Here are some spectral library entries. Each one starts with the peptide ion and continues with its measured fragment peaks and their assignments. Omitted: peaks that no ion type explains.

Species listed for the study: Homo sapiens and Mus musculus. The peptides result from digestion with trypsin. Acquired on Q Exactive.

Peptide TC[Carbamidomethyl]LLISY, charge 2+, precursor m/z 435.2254
-----
133.0432 3 <imm C(cam)>
136.0760 61 <imm Y>
182.0814 100 <y(1)>
199.1803 6 <LL-28 internal>
227.1755 9 <LL internal>
234.0905 4 <a(2)>
246.1266 7 <C[Carbamidomethyl]L-28 internal>
251.1032 5 <y(2)-18>
262.0854 69 <b(2)>
269.1133 52 <y(2)>
274.1222 8 <C[Carbamidomethyl]L internal>
375.1689 94 <b(3)>
387.2061 8 <C[Carbamidomethyl]LL internal>
460.2612 6 <a(4)>
488.2543 24 <b(4)>
-----
Probability: 95%